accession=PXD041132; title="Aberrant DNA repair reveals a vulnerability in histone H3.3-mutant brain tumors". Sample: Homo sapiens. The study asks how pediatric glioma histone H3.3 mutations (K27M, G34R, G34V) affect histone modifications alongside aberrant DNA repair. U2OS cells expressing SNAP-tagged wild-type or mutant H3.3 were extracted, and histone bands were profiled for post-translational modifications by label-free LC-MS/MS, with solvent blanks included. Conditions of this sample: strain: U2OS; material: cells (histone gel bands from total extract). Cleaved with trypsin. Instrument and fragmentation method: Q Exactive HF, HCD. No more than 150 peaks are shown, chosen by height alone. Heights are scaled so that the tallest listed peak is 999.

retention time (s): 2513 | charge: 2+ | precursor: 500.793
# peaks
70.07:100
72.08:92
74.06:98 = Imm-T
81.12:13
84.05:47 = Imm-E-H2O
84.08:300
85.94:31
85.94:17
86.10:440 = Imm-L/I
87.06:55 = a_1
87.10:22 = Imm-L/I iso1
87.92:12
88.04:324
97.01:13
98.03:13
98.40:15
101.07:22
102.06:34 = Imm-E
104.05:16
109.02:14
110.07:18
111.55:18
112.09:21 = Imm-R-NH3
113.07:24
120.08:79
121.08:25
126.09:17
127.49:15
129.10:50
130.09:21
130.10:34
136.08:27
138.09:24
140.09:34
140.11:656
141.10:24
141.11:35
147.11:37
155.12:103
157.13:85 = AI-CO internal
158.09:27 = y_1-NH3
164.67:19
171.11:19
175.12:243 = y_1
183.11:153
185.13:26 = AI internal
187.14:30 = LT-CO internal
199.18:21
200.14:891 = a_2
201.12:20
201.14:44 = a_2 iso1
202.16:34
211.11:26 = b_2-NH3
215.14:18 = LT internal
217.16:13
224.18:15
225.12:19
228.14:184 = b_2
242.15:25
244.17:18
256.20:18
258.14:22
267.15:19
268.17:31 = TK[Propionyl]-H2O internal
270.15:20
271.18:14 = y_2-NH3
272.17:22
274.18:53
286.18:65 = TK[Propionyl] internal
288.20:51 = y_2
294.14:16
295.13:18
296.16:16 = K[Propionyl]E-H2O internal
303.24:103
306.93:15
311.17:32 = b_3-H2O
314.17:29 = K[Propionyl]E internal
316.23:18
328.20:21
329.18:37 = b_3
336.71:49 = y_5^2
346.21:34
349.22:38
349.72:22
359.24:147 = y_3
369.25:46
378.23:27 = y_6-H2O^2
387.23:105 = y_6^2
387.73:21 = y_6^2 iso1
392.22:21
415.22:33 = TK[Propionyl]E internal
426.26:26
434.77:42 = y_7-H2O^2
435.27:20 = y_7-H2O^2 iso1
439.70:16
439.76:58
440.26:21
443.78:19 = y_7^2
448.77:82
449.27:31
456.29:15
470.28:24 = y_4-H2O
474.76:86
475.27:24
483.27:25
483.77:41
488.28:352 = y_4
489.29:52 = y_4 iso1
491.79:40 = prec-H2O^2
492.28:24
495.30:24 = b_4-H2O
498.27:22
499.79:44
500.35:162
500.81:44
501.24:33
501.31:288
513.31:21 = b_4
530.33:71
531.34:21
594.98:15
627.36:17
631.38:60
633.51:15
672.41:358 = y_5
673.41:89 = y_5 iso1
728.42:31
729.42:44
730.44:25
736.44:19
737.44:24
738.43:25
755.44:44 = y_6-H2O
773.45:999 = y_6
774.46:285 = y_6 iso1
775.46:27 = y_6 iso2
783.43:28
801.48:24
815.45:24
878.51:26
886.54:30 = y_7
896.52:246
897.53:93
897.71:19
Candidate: NLTK[Propionyl]EAIR
Confidence in the match: 0.90
PTMs: propionylation on K4
Bond coverage: 7 of 7
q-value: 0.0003
Source protein: Transcription elongation factor A protein 1 (TCEA1, P23193)
Protein positions: 239-246
Precursor neutral mass: 999.571 Da
Residues whose order the peaks leave open: none